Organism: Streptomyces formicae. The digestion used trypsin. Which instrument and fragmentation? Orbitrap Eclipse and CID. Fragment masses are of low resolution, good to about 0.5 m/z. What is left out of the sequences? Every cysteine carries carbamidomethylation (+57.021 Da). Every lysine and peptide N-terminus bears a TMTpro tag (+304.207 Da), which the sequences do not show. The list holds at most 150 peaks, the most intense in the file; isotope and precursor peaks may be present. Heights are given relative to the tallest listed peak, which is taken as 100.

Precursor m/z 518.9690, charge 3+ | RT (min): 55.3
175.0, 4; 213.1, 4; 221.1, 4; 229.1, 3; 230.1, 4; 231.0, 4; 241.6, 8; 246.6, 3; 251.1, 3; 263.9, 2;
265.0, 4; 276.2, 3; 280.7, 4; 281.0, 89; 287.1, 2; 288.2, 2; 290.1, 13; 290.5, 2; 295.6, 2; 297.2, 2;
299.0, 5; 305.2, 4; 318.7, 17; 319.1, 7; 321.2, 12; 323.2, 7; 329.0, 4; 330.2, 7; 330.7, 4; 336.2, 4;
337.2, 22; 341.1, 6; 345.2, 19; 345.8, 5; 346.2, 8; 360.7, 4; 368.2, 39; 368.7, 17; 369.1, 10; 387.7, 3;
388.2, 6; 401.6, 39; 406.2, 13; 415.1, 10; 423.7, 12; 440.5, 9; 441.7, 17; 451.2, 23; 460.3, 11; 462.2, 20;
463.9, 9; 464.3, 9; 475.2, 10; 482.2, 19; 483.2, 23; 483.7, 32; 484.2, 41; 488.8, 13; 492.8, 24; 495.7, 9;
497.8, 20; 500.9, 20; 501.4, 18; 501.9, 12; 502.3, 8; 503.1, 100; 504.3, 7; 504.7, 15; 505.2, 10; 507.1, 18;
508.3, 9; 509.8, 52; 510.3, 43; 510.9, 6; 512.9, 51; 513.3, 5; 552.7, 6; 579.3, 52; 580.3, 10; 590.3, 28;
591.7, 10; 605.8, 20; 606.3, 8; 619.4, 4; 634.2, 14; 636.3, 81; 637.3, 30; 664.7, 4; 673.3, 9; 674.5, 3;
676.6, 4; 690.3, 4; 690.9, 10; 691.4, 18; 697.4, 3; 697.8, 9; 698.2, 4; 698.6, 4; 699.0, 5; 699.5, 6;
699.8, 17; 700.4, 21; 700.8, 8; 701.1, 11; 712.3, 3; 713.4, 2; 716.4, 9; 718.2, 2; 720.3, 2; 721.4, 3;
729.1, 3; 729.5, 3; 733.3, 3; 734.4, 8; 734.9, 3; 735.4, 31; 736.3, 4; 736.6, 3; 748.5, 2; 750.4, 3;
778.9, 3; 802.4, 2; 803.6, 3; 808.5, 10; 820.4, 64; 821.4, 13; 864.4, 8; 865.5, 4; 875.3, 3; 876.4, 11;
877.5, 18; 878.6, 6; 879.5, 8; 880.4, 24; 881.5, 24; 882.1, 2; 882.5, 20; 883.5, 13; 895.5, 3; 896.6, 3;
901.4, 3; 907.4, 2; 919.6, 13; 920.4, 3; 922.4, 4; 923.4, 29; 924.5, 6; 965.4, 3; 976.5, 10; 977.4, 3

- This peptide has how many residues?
  The peptide is 12 residues long.

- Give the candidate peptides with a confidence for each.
  TLATEVGPHGIR
ID confidence: secure, 99%
Alternatives: none in contention

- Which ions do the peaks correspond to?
  y1 (175.0), y2 (288.2), y6^2+ (318.7), y3 (345.2), y7^2+ (368.2), b1 (406.2), b6^2+ (460.3), y4 (482.2), y9^2+ (483.7), b7^2+ (488.8), b2-H2O (501.4), prec-H2O^3+ (512.9), y5 (579.3), y5 M+1 (580.3), b3 (590.3), b9^2+ (605.8), b10^2+ (634.2), y6 (636.3), y6 M+1 (637.3), b11^2+ (690.9), b4 (691.4), y7 (735.4), y7 M+1 (736.3), b5-H2O (802.4), b5 (820.4), b5 M+1 (821.4), y8 (864.4), y8 M+1 (865.5), b6 (919.6), b6 M+1 (920.4), b7 (976.5), b7 M+1 (977.4)

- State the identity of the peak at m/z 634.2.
  The identity of the m/z 634.2 peak is b10^2+: the first 10 residues (TLATEVGPHG), charge 2+.

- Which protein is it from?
  3-oxoacyl-[acyl-carrier protein] reductase (KY5_5885c, A0A291QHI1), residues 180 to 191.

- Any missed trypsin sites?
  Zero.